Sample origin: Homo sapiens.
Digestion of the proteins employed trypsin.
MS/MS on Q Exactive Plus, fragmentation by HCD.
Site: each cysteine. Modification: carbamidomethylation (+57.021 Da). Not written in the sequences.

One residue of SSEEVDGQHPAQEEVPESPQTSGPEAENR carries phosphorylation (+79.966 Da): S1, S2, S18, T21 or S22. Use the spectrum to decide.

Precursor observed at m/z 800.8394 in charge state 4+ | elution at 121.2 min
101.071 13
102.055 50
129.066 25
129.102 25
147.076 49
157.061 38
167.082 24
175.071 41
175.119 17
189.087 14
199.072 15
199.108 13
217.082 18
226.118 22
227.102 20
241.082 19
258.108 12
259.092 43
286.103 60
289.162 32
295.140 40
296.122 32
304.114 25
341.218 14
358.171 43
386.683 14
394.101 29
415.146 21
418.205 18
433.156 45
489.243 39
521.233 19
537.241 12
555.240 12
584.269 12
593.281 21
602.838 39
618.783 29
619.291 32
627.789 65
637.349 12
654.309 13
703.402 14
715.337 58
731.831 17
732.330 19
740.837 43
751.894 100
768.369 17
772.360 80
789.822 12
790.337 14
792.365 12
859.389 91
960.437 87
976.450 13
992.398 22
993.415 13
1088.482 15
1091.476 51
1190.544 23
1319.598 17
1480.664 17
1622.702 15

S18 is the modified position, so the peptide reads SSEEVDGQHPAQEEVPES[Phospho]PQTSGPEAENR. The modification must be on S18, not on T21, to fit y11++ at 593.281 and y9 at 960.437. On the basis of y11++ at 593.281, y8 at 859.389 and y9 at 960.437, the site that fits is S18, not S22. Take b2 at 175.071, b3 at 304.114 and b4 at 433.156: this evidence fits S18 and not S2.

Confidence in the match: 0.99
Fragment matches: 101.071 is Imm-Q | 102.055 is Imm-E | 147.076 is a2 | 157.061 is b2-H2O | 175.071 is b2 | 175.119 is y1 | 189.087 is internal-TS | 199.072 is internal-SE-H2O | 199.108 is internal-PE-CO | 217.082 is internal-SE | 226.118 is internal-PQ | 227.102 is internal-PE | 241.082 is internal-EE-H2O | 258.108 is internal-QE | 259.092 is internal-EE | 286.103 is b3-H2O | 289.162 is y2 | 304.114 is b3 | 358.171 is y6++ | 386.683 is y7++ | 394.101 is internal-PES[Phospho] | 415.146 is b4-H2O | 418.205 is y3 | 433.156 is b4 | 489.243 is y4 | 555.240 is internal-PAQEE | 584.269 is y11-H2O++ | 593.281 is y11++ | 627.789 is y12-H3PO4++ | 654.309 is internal-PAQEEV | 715.337 is y6 | 740.837 is y14-H3PO4++ | 772.360 is y7 | 789.822 is y14++ | 790.337 is y21+++ | 859.389 is y8 | 960.437 is y9 | 1480.664 is y14-H3PO4 | 1622.702 is b15